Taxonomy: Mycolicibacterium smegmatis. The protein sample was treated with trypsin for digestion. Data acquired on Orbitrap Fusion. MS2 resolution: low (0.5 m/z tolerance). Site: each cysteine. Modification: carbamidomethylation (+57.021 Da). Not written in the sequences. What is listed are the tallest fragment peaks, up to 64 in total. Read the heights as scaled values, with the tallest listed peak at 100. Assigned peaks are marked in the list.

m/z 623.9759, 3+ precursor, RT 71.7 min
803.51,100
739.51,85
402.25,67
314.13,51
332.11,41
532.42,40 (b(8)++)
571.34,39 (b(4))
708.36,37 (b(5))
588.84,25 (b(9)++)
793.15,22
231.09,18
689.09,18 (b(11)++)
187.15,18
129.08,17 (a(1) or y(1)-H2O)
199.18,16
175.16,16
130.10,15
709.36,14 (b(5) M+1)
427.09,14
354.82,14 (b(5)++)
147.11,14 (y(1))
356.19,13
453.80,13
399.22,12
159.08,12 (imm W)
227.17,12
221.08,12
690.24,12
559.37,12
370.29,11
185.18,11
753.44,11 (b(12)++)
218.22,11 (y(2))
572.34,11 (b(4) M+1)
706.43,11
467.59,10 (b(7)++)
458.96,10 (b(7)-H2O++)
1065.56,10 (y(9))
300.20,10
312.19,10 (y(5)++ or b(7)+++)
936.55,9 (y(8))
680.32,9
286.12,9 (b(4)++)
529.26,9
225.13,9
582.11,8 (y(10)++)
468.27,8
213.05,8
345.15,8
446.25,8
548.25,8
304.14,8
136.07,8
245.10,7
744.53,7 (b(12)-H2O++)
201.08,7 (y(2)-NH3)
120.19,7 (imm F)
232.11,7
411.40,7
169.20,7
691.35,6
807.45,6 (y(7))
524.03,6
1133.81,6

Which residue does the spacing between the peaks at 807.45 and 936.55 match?
Difference 129.10, in line with glutamate (E) (residue mass 129.04).

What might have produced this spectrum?
RWLDHPEELAEEFAK
Probability: 0.99

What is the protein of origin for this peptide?
Catalase-peroxidase 1 (katG1, A0R609), residues 403 to 417.

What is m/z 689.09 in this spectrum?
The ion observed at m/z 689.09 is b(11)++. It represents the first 11 residues (RWLDHPEELAE), charge 2+.